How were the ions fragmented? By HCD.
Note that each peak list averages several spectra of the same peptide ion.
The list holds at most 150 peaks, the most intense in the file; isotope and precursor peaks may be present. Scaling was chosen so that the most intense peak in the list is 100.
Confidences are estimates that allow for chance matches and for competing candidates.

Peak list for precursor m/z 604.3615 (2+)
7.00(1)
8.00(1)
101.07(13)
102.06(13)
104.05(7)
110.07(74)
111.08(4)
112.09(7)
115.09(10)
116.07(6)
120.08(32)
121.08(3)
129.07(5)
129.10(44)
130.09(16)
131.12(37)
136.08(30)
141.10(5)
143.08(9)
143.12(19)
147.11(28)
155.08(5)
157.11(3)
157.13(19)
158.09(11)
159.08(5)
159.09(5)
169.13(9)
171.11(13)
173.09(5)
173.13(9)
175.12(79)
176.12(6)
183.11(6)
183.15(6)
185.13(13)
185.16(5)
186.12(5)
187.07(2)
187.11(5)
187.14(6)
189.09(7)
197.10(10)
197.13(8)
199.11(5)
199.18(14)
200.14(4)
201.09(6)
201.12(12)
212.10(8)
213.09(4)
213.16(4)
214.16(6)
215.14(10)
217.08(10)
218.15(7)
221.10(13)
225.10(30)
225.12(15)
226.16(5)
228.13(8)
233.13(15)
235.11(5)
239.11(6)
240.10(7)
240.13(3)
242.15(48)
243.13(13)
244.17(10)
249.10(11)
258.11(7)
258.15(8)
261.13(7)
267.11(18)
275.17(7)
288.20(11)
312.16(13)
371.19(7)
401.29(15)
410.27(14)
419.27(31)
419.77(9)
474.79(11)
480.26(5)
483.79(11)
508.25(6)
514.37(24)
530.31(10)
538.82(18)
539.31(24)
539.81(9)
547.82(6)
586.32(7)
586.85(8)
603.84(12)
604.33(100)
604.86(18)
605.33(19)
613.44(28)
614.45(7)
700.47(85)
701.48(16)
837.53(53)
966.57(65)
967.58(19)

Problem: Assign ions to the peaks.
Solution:
m/z 175.12: y1 +R
m/z 288.20: y2 +I
m/z 401.29: y3 +L
m/z 514.37: y4 +I
m/z 613.44: y5 +V
m/z 700.47: y6 +S
m/z 837.53: y7 +H
m/z 419.27: y7^2
m/z 966.57: y8 +E
m/z 483.79: y8^2
m/z 547.82: y9^2 +Q
m/z 242.15: b2 +LQ
m/z 371.19: b3 +E
m/z 508.25: b4 +H
m/z 157.11: y1-H2O
m/z 158.09: y1-NH3
m/z 410.27: y7-H2O^2
m/z 474.79: y8-H2O^2
m/z 538.82: y9-H2O^2
m/z 539.31: y9-NH3^2
m/z 225.12: b2-NH3
m/z 214.16: a2
m/z 480.26: a4
m/z 185.16: internal VI-CO
m/z 187.11: internal SV
m/z 197.10: internal HS-CO
m/z 213.16: internal VI
m/z 225.10: internal HS
m/z 239.11: internal EH-CO
m/z 240.10: internal QE-H2O
m/z 249.10: internal EH-H2O
m/z 258.11: internal QE
m/z 267.11: internal EH
m/z 101.07: imm Q
m/z 102.06: imm E
m/z 110.07: imm H
m/z 112.09: imm R-NH3
m/z 111.08: imm H isotope
m/z 176.12: y1 isotope
m/z 419.77: y7^2 isotope
m/z 539.81: y9-NH3^2 isotope
m/z 614.45: y5 isotope
m/z 701.48: y6 isotope
m/z 967.58: y8 isotope

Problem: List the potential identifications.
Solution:
1. LQEHSVILIR 99%

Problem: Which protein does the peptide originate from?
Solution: Small ribosomal subunit protein uS12 (rpsL, P0A7S3), residues 74 to 83.